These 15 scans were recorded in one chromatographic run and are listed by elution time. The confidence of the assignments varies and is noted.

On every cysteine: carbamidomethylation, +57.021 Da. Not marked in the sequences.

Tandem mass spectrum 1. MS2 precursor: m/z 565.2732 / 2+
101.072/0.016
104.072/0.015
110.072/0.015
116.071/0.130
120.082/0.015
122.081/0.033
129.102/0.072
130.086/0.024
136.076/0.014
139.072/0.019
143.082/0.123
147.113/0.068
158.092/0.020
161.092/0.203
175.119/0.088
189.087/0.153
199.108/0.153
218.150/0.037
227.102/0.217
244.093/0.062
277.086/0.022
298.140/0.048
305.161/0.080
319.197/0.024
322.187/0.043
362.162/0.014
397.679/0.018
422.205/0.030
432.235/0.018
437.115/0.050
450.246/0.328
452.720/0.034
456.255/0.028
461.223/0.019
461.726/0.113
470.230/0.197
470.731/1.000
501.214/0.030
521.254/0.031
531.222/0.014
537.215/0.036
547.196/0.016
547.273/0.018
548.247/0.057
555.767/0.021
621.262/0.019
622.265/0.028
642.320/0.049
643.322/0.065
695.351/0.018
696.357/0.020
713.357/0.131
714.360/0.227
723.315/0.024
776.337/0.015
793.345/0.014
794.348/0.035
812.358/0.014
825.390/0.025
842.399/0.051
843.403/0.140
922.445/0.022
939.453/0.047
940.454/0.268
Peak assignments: y1 (147.113); y2 (218.150); y3 (319.197); y4 (456.255); y6 (642.320); y7 (713.357); y8 (842.399); y9 (939.453); y9^2 (470.230); b2 (189.087); y1-H2O (129.102); y1-NH3 (130.086); y7-H2O (695.351); y9-H2O^2 (461.223); a2 (161.092); int(PEA) (298.140); int(PEAGEH) (621.262); imm H (110.072); y9-H2O^2 13C (461.726); y9^2 13C (470.731); int(PEAGEH) 13C (622.265); y6 13C (643.322); y7-H2O 13C (696.357); y7 13C (714.360); y8 13C (843.403); y9 13C (940.454)
First choice: STPEAGEHTAK isolated at M+2 [high, 99%]
Elemental formula: C46H74N14O19
Theoretical neutral mass: 1126.5255 Da
Residues the ladder does not order: S1-T2, G6-E7

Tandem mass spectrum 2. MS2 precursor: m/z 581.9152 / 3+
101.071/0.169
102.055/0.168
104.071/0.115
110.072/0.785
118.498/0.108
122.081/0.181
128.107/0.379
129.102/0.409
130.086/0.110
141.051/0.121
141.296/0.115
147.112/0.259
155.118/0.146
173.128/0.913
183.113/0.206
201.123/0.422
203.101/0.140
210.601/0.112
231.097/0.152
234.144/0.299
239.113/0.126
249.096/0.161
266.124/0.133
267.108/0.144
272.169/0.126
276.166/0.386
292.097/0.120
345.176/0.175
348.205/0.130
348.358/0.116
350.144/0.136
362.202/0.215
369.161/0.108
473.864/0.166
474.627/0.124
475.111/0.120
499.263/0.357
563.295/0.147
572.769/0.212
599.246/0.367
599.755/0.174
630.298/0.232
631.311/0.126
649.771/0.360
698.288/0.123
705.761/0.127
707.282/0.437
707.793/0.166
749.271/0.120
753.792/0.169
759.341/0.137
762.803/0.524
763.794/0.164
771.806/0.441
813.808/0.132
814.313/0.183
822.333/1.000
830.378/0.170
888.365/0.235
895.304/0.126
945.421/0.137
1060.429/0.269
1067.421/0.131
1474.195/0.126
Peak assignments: y1 (147.112); y2 (234.144); y3 (362.202); y4 (499.263); y5 (630.298); y6 (759.341); y7 (830.378); y9 (1060.429); y10^2 (599.246); y11^2 (649.771); y12^2 (707.282); y13^2 (771.806); y14^2 (822.333); b2 (201.123); y1-H2O (129.102); y1-NH3 (130.086); y3-NH3 (345.176); y12-H2O^2 (698.288); y13-H2O^2 (762.803); y14-NH3^2 (813.808); b2-H2O (183.113); a2 (173.128); int(TE-CO) (203.101); int(TE) (231.097); int(TH) (239.113); int(HQ) (266.124); imm Q (101.071); imm E (102.055); imm H (110.072); y14-NH3^2 13C (814.313)
First choice: VTEDTHDDAEMHQSK isolated at M+1 [high, 99%]
Elemental formula: C69H107N21O30S
Theoretical neutral mass: 1741.7213 Da
Residues the ladder does not order: none

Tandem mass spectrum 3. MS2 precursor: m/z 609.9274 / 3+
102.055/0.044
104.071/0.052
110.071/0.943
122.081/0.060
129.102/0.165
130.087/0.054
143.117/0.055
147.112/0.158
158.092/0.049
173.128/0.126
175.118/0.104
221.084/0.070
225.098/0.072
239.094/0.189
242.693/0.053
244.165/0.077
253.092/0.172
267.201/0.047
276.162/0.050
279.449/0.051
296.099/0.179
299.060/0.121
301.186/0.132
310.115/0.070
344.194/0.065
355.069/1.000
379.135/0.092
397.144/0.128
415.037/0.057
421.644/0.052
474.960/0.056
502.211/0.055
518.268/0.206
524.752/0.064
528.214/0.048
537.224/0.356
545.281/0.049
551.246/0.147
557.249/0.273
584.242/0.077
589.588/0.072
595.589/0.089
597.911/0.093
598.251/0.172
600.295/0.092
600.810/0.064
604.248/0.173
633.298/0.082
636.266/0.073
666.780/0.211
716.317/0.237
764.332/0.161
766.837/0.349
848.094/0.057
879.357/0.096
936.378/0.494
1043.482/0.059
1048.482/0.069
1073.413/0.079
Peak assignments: y1 (175.118); y2 (276.162); y4 (518.268); y5 (633.298); y6 (764.332); y7 (879.357); y8 (936.378); y9^2 (537.224); y12^2 (666.780); y13^2 (716.317); y14^2 (766.837); y15^3 (557.249); b2 (296.099); b3 (397.144); b11^2 (598.251); y1-NH3 (158.092); y9-H2O^2 (528.214); b3-H2O (379.135); b6-H2O (636.266); parent-NH3^3 (604.248); int(HGD) (310.115); imm H (110.071)
First choice: [Carbamyl]-DHTVSATHGDMDQNTR [fairly high, 85%]; alternatively anything else [very low, 15%]
Elemental formula: C70H110N26O30S
Theoretical neutral mass: 1826.7602 Da
Protein match: RNA helicase (AXG93_3661s1020, A0A176VKJ8)
Organism: Marchantia polymorpha
Residues the ladder does not order: S5-T7, Q13-N14

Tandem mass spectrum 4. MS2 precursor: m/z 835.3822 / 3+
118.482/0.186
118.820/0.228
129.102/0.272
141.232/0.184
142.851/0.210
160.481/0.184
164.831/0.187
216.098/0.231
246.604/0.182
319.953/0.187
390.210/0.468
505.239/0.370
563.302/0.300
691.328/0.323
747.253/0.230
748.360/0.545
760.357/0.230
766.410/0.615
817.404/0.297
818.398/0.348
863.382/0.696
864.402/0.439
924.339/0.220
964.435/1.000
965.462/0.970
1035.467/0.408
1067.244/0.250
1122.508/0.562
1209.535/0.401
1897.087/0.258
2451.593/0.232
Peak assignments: y4 (390.210); y5 (505.239); y7 (691.328); y8 (748.360); y9 (863.382); y10 (964.435); y11 (1035.467); y12 (1122.508); y13 (1209.535); b10 (965.462); int(SQ) (216.098)
First choice: KSQAFSGSATNSQSSATN[Deamidated]GSVDGSAR isolated at M+1 [fairly high, 90%]
Elemental formula: C98H159N33O44
Theoretical neutral mass: 2502.1219 Da
Residues the ladder does not order: K1-T10, N11-Q13, S20-V21, G23-R26

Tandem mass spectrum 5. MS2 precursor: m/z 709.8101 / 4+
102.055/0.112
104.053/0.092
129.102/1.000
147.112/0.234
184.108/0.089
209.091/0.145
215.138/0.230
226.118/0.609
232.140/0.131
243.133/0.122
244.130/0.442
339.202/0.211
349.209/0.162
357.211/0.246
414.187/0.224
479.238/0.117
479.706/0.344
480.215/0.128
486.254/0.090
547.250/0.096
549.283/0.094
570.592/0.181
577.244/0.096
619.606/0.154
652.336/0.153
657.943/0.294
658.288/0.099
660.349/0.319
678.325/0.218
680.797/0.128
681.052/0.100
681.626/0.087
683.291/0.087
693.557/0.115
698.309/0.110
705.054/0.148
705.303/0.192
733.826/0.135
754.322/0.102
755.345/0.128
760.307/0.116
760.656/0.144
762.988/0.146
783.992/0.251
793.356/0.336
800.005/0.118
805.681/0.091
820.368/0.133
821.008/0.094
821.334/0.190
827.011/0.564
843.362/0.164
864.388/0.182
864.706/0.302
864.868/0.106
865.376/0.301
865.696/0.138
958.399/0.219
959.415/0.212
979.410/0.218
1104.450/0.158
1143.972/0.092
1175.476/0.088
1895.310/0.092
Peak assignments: y1 (147.112); y3 (349.209); y5 (549.283); y6 (678.325); y7 (793.356); y8 (864.388); y9 (979.410); y19^2 (1104.450); y20^3 (760.307); y21^2 (1175.476); y21^3 (783.992); y22^3 (827.011); y23^3 (864.706); y24^4 (680.797); b2 (244.130); b3 (357.211); b4 (486.254); b9 (959.415); b9^2 (480.215); b13^2 (755.345); b15^3 (570.592); b16^3 (619.606); b17^3 (657.943); b18^3 (681.626); b20^2 (1143.972); b20^3 (762.988); y1-H2O (129.102); b2-H2O (226.118); b3-H2O (339.202); parent-CH4SO^4 (693.557); parent-H2O^4 (705.054); parent-NH3^4 (705.303); int(LE-CO) (215.138); int(LE) (243.133); imm E (102.055); imm M (104.053); y24^4 13C (681.052)
First choice: DKLEAASDEQREHEAM[Oxidation]DADEAETTK isolated at M+1 [high, 98%]
Elemental formula: C112H179N33O51S
Theoretical neutral mass: 2834.2148 Da
Protein match: SAP domain-containing protein (AXG93_4363s1020, A0A176W2N2)
Organism: Marchantia polymorpha
Residues the ladder does not order: S7-E9, Q10-H13, E14-A15, A21-E22

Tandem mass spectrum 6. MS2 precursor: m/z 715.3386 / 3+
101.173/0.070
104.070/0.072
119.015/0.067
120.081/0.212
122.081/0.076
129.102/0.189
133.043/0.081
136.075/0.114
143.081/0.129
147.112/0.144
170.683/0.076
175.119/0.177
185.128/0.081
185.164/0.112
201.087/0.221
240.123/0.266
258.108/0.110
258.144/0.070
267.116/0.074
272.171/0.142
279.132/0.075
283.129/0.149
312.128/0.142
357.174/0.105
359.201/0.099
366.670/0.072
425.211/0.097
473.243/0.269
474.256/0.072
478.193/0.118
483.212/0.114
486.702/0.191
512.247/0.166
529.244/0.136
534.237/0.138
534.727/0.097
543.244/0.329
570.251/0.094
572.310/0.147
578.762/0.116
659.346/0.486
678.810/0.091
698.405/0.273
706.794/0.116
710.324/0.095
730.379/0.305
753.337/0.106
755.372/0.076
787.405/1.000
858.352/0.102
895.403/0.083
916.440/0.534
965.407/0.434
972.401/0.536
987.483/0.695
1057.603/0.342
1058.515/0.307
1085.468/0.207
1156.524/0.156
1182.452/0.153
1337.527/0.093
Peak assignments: y1 (175.119); y2 (272.171); y3 (359.201); y4 (473.243); y5 (572.310); y6 (659.346); y7 (730.379); y8 (787.405); y9 (916.440); y10 (987.483); y11 (1058.515); b3 (312.128); b4 (425.211); b5 (512.247); b9 (858.352); b10 (972.401); b10^2 (486.702); b11 (1085.468); b11^2 (543.244); b12 (1156.524); b12^2 (578.762); b14^2 (678.810); y7-NH3^2 (357.174); b10-NH3^2 (478.193); b11-H2O^2 (534.237); b11-NH3^2 (534.727); b12-NH3^2 (570.251); int(AA) (143.081); int(LA) (185.128); int(AE) (201.087); int(AEG) (258.108); int(ASV) (258.144)
First choice: SSHLSSSN[Deamidated]GNLAAEGASVNSPR isolated at M+1 [fairly high, 90%]
Elemental formula: C85H139N29O36
Theoretical neutral mass: 2141.9938 Da
Protein match: Uncharacterized protein (AXG93_4324s1200, A0A176W164)
Organism: Marchantia polymorpha
Residues the ladder does not order: S1-H3, S6-G9

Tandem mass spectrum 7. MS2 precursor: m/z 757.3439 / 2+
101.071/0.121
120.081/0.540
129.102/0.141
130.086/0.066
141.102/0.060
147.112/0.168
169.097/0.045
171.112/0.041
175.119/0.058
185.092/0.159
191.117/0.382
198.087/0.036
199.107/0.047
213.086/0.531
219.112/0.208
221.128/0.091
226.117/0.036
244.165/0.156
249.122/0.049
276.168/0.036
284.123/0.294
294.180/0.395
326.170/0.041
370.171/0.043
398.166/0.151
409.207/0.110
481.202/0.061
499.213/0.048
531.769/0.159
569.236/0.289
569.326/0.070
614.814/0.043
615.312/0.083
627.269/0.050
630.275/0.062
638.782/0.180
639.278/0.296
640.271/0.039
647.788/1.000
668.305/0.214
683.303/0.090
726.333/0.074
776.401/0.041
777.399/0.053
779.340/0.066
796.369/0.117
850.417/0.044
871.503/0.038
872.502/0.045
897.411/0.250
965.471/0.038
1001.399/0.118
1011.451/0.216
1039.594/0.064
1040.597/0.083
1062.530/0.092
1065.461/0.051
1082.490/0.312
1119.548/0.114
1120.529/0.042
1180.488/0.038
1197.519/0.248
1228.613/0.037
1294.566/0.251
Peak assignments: y1 (147.112); y2 (294.180); y3 (409.207); y4 (569.236); y5 (668.305); y6 (796.369); y7 (897.411); y8 (1011.451); y9 (1082.490); y10 (1197.519); y11 (1294.566); y11^2 (647.788); y12^2 (683.303); b2 (219.112); y1-H2O (129.102); y1-NH3 (130.086); y2-H2O (276.168); y6-NH3 (779.340); y9-NH3 (1065.461); y10-NH3 (1180.488); y11-H2O^2 (638.782); y11-NH3^2 (639.278); a2 (191.117); int(AP-CO) (141.102); int(AP) (169.097); int(PD-CO) (185.092); int(PD) (213.086); int(APD) (284.123); int(PDAN) (398.166); int(PDANT) (499.213); int(PDANTQ) (627.269); imm Q (101.071); imm F (120.081)
First choice: FAPDANTQVCDFK isolated at M+1 [high, 99%]
Elemental formula: C66H97N17O22S
Theoretical neutral mass: 1511.6715 Da
Protein match: Phosphoglycerate kinase (AXG93_1543s1030, A0A176VXE6)
Organism: Marchantia polymorpha
Residues the ladder does not order: none

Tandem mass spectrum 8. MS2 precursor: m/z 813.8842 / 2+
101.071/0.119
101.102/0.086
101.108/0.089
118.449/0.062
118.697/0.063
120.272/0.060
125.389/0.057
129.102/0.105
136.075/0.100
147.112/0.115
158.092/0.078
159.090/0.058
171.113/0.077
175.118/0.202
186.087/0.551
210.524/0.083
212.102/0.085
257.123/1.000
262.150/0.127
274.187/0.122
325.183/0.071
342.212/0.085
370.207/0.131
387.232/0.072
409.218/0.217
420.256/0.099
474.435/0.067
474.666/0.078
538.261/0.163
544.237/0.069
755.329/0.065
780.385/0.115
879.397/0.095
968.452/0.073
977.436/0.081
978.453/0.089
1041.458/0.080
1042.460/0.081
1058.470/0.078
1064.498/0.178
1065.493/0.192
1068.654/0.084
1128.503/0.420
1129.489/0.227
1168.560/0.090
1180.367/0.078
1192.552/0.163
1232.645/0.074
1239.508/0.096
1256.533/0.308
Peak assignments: y1 (175.118); y2 (262.150); y3 (409.218); y4 (538.261); y6 (780.385); y8 (1041.458); y9 (1128.503); b2 (186.087); b3 (257.123); b4 (370.207); y9-CH4SO (1064.498); y10-CH4SO (1192.552); a2 (158.092); a4 (342.212); imm Q (101.071); y8 13C (1042.460); y9-CH4SO 13C (1065.493)
First choice: ANALQSNM[Oxidation]ELEFSR isolated at M+1 [high, 99%]
Elemental formula: C67H108N20O25S
Theoretical neutral mass: 1624.7515 Da
Protein match: aconitate hydratase (AXG93_1409s1050, A0A176WHX0)
Organism: Marchantia polymorpha
Residues the ladder does not order: A1-N2, N7-M8, E9-L10

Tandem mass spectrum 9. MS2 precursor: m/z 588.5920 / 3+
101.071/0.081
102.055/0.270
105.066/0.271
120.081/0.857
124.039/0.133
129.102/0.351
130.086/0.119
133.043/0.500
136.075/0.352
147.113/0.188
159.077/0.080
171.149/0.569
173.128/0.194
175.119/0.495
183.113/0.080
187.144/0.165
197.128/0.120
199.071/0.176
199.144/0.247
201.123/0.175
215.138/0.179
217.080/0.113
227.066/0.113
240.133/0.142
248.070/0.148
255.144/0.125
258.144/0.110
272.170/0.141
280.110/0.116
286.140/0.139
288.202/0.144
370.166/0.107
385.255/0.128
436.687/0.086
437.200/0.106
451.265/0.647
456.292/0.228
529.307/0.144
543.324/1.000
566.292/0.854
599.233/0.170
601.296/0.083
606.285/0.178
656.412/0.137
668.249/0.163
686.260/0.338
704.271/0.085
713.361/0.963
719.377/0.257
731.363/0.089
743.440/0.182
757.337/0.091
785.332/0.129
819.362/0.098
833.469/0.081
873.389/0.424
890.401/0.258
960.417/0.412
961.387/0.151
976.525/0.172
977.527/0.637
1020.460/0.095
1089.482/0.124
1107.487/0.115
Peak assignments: y1 (175.119); y2 (288.202); y3 (451.265); y4 (566.292); y5 (713.361); y6 (873.389); y6^2 (437.200); y7 (960.417); b6 (704.271); b10^2 (599.233); b2-H2O (227.066); b6-H2O (686.260); b7-H2O (785.332); b8-H2O^2 (436.687); a1 (102.055); a2 (217.080); int(EK-H2O) (240.133); int(SC) (248.070); int(EK) (258.144); imm F (120.081); imm C(cam) (133.043); imm Y (136.075)
First choice: EDEKDSVSCFDYLR isolated at M+1 [high, 99%]
Elemental formula: C74H111N19O29S
Theoretical neutral mass: 1761.7516 Da
Residues the ladder does not order: E1-S6

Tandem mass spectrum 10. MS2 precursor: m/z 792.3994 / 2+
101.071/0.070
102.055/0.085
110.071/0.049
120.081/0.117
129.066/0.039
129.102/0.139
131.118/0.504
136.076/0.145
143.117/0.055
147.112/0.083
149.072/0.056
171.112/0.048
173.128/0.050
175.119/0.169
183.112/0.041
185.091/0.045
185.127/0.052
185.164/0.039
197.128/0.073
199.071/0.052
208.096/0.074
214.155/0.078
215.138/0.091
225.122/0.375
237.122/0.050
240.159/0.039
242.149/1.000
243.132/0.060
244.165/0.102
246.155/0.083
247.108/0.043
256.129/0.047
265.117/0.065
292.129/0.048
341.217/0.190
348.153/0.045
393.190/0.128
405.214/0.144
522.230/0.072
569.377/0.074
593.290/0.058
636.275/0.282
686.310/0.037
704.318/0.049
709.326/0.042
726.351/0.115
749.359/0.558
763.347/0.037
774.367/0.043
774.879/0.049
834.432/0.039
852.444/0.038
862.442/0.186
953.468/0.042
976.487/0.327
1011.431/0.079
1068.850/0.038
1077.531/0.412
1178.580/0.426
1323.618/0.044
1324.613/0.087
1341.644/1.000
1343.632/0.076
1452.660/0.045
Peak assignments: y1 (175.119); y3 (393.190); y4 (522.230); y5 (636.275); y6 (749.359); y7 (862.442); y8 (976.487); y9 (1077.531); y10 (1178.580); y11 (1341.644); b2 (242.149); b3 (405.214); b7 (834.432); y11-NH3 (1324.613); y12-H2O^2 (726.351); b2-NH3 (225.122); b6-NH3 (704.318); a2 (214.155); int(YT-CO) (237.122); int(YT-H2O) (247.108); int(YT) (265.117); int(QY) (292.129); int(NII) (341.217); imm Q (101.071); imm E (102.055); imm Y (136.076)
First choice: LQYTTNIINESMR isolated at M+1 [high, 99%]
Elemental formula: C67H111N19O23S
Theoretical neutral mass: 1581.7821 Da
Residues the ladder does not order: L1-Q2, S11-M12

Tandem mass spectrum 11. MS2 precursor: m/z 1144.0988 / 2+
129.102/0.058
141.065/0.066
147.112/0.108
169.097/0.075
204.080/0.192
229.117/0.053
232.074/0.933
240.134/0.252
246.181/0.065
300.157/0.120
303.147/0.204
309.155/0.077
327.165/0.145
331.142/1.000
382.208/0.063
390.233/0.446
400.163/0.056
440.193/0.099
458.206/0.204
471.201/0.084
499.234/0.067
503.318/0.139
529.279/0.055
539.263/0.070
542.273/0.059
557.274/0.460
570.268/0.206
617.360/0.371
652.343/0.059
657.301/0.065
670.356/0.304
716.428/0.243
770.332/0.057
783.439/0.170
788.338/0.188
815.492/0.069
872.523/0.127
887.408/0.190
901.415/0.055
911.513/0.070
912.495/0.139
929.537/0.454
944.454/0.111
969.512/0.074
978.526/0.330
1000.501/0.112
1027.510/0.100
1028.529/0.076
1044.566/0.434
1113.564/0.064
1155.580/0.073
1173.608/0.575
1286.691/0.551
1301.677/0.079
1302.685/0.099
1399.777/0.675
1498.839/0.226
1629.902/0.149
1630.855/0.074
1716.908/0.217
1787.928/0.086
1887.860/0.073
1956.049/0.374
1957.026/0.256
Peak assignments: y1 (147.112); y2 (246.181); y4 (390.233); y5 (503.318); y6 (617.360); y7 (716.428); y8 (815.492); y9 (872.523); y10 (929.537); y11 (1044.566); y12 (1173.608); y13 (1286.691); y14 (1399.777); y15 (1498.839); y16 (1629.902); y17 (1716.908); y20 (1956.049); y20^2 (978.526); b2 (232.074); b3 (331.142); b5 (499.234); b6 (570.268); b7 (657.301); b8 (788.338); b9 (887.408); b10 (1000.501); b11 (1113.564); y1-H2O (129.102); y20-H2O^2 (969.512); b8-H2O (770.332); a2 (204.080); a3 (303.147); a6 (542.273); int(PA) (169.097); int(PAA) (240.134); int(PAAS) (327.165); int(PAASM) (458.206); int(PAASMV) (557.274)
First choice: CAVPAASMVLLEDGGVVNIGSVK isolated at M+1 [high, 99%]
Elemental formula: C98H168N26O32S2
Theoretical neutral mass: 2285.1759 Da
Protein match: Metallo-beta-lactamase domain-containing protein (AXG93_3960s1260, A0A176VJW4)
Organism: Marchantia polymorpha
Residues the ladder does not order: C1-A2, P4-A5, G20-S21

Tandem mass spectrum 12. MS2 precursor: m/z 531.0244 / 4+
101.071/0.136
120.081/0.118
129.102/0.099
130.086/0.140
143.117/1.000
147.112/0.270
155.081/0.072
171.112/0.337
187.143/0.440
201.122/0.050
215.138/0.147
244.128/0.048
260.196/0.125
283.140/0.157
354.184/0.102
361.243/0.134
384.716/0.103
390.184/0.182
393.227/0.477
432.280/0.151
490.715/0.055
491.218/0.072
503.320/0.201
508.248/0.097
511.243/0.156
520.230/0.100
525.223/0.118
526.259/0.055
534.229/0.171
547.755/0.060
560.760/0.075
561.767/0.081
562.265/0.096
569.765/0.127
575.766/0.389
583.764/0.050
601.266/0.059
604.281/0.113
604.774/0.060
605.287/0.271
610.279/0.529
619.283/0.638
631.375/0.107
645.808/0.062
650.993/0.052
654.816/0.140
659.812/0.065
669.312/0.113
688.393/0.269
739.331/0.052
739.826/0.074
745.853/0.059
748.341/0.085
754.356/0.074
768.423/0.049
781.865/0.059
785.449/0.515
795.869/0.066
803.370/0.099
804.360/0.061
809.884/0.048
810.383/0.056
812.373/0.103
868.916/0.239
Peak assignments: y1 (147.112); y2 (260.196); y3 (361.243); y4 (432.280); y5 (503.320); y6 (631.375); y7 (688.393); y8 (785.449); y8^2 (393.227); y11^2 (569.765); y14^2 (748.341); y15^2 (812.373); y16^2 (868.916); b2 (171.112); y1-H2O (129.102); y1-NH3 (130.086); y8-NH3 (768.423); y8-NH3^2 (384.716); y11-H2O^2 (560.760); y15-H2O^2 (803.370); a2 (143.117); int(PG) (155.081); int(TL-CO) (187.143); int(VT) (201.122); int(TL) (215.138); int(AAT) (244.128); int(PGQ) (283.140); int(PGQAAT) (526.259); imm Q (101.071)
First choice: AVTLIQDLEESVPGQAATIK and a calcium ion in place of two protons (+37.947 Da), position not fixed by the fragments [fairly high, 90%]

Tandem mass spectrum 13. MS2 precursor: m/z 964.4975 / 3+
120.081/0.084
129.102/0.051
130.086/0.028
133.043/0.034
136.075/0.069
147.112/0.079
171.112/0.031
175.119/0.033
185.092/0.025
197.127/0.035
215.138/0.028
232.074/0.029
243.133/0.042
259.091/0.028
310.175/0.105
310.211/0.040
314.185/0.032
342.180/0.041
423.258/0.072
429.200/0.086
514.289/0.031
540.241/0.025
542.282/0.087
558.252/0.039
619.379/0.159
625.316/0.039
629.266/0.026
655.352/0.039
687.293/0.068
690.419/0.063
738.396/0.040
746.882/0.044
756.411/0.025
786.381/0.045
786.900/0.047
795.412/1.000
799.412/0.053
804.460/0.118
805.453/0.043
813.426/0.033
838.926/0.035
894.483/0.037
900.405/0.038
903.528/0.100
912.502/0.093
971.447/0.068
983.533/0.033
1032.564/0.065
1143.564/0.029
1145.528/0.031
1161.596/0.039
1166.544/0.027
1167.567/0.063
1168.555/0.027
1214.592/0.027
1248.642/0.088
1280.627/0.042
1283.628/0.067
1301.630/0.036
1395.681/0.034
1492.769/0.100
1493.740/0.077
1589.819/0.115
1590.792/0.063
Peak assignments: y1 (147.112); y2 (310.175); y3 (423.258); y5 (619.379); y6 (690.419); y7 (804.460); y8 (903.528); y9 (1032.564); y10 (1161.596); y11 (1248.642); y13 (1492.769); y13^2 (746.882); y14 (1589.819); y14^2 (795.412); y15^2 (838.926); b2 (171.112); b4 (429.200); b5 (542.282); b7 (756.411); b8 (813.426); b9 (912.502); b10 (983.533); b11 (1143.564); b12 (1214.592); b13 (1301.630); y1-H2O (129.102); y1-NH3 (130.086); y14-NH3^2 (786.900); b7-H2O (738.396); b9-H2O (894.483); b13-H2O (1283.628); int(SP) (185.092); int(PV) (197.127); int(LT) (215.138); int(AC) (232.074); int(EL) (243.133); int(EE) (259.091); int(PVL) (310.211); int(PPF) (342.180); int(PPFSE) (558.252); int(PPFSEE) (687.293); imm F (120.081); imm C(cam) (133.043); imm Y (136.075)
First choice: IGEELLTGVACASPPFSEEVNAPVLYK isolated at M+1 [fairly high, 90%]
Elemental formula: C130H204N30O42S
Theoretical neutral mass: 2889.4470 Da
Residues the ladder does not order: I1-G2, L6-T7, P15-F16, P23-V24

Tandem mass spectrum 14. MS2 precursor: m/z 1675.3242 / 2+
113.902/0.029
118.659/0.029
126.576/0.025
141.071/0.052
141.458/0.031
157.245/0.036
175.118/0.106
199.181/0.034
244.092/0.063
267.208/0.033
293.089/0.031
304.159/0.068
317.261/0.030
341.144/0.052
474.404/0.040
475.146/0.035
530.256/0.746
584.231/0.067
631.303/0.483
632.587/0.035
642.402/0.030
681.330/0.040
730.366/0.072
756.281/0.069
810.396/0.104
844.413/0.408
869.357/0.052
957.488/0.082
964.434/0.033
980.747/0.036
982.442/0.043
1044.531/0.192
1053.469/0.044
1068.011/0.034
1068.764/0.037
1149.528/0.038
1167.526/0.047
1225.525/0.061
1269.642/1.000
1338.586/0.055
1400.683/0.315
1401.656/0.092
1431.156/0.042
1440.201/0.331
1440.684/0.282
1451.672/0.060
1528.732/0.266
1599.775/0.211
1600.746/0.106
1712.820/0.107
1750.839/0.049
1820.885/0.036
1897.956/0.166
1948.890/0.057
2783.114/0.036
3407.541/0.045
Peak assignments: y1 (175.118); y2 (304.159); y4 (530.256); y5 (631.303); y6 (730.366); y7 (844.413); y8 (957.488); y9 (1044.531); y11 (1269.642); y12 (1400.683); y14 (1528.732); y15 (1599.775); y18 (1897.956); y29^2 (1440.201); b8 (810.396); b11 (1053.469); b13 (1225.525); b15 (1451.672); b19 (1820.885); a2 (199.181); int(NE) (244.092); int(NEP) (341.144)
First choice: LINEPGGEGGEGDLLGQLAGAMPQSINVTPEER isolated at M+1 [high, 99%]
Elemental formula: C141H230N40O52S
Theoretical neutral mass: 3347.6303 Da
Residues the ladder does not order: L1-E4, P5-E8, G9-E11, G12-D13, G16-L18, G20-A21, P23-Q24, P30-E31

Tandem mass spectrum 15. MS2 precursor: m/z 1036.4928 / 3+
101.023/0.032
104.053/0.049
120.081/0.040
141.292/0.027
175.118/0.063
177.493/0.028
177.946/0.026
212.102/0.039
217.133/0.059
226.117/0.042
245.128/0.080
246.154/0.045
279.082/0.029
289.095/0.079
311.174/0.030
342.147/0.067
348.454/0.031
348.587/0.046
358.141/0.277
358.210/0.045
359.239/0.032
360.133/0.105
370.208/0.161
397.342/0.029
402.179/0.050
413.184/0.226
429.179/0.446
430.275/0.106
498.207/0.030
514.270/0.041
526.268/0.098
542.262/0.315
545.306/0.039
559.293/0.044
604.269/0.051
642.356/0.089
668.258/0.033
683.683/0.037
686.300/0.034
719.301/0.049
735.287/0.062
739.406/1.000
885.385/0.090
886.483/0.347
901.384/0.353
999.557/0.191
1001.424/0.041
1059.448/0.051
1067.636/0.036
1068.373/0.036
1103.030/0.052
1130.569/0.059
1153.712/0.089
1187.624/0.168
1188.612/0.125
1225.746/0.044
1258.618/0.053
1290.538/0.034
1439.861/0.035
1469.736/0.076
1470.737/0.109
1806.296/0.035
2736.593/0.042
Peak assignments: y1 (175.118); y2 (246.154); y3 (359.239); y4 (430.275); y5 (545.306); y6 (642.356); y7 (739.406); y7^2 (370.208); y8 (886.483); y9 (999.557); y11 (1187.624); y14 (1469.736); b3-NH3 (342.147); b4-NH3 (413.184); b5-NH3 (526.268); b6-NH3 (686.300); b8-NH3 (885.385); int(PN) (212.102); int(PF-CO) (217.133); int(PF) (245.128); int(CQ) (289.095); int(PFL) (358.210); int(CQA) (360.133); int(LCQ) (402.179); imm M (104.053); imm F (120.081); y14 13C (1470.737)
First choice: QVMALCQAPFLM[Oxidation]DDPNAGMLFPPDAIAR isolated at M+2 [low, 60%]; alternatively QVM[Oxidation]ALCQAPFLMDDPN[Deamidated]AGMLFPPDAIAR isolated at M+1 [very low, 15%]; alternatively QVM[Oxidation]ALCQAPFLMDDPNAGMLFPPDAIAR isolated at M+2 [very low, 10%]; alternatively anything else [very low, 15%]
Protein match: Aminotransferase class I/classII large domain-containing protein (AXG93_4689s1670, A0A176WKI5)
Organism: Marchantia polymorpha

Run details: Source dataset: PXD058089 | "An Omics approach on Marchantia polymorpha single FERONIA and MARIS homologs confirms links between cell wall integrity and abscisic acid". Species of origin: Marchantia polymorpha. Sample conditions: run type: fraction series; material: thallus with rhizoids; pooled conditions: Tak-1, Tak-2, Mpfer-1, Mpmri-1; extract: strong cation exchange fractionation; fraction: SCX fraction 6. Enzyme used for proteolysis: trypsin. Acquisition: HCD on Q Exactive Plus.